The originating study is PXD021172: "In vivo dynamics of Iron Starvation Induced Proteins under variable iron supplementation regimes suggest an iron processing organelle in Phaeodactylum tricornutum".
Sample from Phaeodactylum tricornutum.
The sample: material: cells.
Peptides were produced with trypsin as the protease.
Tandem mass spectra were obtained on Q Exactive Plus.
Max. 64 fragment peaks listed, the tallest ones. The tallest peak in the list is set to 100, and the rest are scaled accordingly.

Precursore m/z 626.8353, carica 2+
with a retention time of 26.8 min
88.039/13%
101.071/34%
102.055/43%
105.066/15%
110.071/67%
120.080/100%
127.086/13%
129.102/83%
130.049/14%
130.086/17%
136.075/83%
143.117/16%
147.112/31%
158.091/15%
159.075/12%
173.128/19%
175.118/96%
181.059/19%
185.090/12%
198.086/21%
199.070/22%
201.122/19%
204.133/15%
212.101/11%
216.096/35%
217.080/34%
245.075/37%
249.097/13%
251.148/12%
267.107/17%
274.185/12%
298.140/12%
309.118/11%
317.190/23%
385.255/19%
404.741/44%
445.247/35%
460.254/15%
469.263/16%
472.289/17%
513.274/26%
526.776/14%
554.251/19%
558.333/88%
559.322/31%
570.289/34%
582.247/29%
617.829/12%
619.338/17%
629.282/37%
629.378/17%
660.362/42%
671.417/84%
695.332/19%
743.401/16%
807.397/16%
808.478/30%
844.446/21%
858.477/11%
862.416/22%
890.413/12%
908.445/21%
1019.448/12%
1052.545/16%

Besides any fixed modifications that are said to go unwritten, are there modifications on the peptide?
None.

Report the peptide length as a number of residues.
It has 11 residues.

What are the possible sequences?
LSDEHLLQAAR (confidence 0.99)

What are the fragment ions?
- y1, 175.118
- y5, 558.333
- y6, 671.417
- imm H, 110.071
- y7^2+, 404.741
- imm E, 102.055
- y4, 445.247
- imm Q, 101.071
- y10^2+, 570.289
- y7, 808.478
- b5, 582.247
- y3, 317.190
- b6, 695.332
- a2, 173.128
- b2, 201.122
- a5, 554.251
- y8^2+, 469.263
- y9, 1052.545
- y1-NH3, 158.091
- y8-H2O^2+, 460.254
- y9^2+, 526.776
- imm D, 88.039
- p-H2O^2+, 617.829
- b3-H2O, 298.140

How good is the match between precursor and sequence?
The theoretical m/z is 626.8359, which gives an error of -0.9 ppm.